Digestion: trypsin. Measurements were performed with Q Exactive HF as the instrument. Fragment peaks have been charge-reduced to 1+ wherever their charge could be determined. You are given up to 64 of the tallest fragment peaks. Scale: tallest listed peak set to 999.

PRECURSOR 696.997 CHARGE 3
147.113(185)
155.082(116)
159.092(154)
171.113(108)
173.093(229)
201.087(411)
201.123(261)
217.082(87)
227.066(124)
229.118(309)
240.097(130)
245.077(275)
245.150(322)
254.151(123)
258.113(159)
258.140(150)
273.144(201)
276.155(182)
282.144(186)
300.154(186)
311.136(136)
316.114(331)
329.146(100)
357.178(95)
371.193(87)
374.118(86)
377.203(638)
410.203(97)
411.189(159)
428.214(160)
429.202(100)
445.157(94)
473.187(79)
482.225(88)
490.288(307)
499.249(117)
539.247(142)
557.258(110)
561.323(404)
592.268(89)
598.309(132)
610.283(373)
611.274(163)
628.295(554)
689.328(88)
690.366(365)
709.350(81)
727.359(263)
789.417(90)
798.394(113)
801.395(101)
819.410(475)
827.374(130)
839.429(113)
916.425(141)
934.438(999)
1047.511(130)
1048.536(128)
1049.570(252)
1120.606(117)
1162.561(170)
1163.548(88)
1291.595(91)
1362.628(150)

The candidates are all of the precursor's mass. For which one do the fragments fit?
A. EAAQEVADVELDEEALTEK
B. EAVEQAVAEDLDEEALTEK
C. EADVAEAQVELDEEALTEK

B = EAVEQAVAEDLDEEALTEK. b and y ions that find a matching peak: 12 for A, 20 for B and 12 for C.

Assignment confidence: 99%
Identified fragments: 147.11 y1 | 171.11 int AV | 173.09 a2 | 201.09 b2 | 201.12 int VE-28 | 217.08 int ED-28 | 227.07 int ED-18 | 229.12 int VE | 245.08 int ED | 276.16 y2 | 282.14 b3-18 | 300.15 b3 | 311.14 int EQA-18 | 316.11 int AED | 329.15 int EQA | 357.18 int VEQ | 371.19 int AVAE | 374.12 int DEE | 377.20 y3 | 410.20 y7(2+) | 411.19 b4-18 | 428.21 int AVEQ | 429.20 b4 | 445.16 int DEEA | 473.19 int EDLD | 490.29 y4 | 539.25 b5-18 | 557.26 b5 | 561.32 y5 | 610.28 b6-18 | 611.27 b6-17 | 628.30 b6 | 690.37 y6 | 709.35 b7-18 | 727.36 b7 | 798.39 b8 | 801.40 y7-18 | 819.41 y7 | 916.43 y8-18 | 934.44 y8 | 1047.51 y9 | 1162.56 y10 | 1291.60 y11 | 1362.63 y12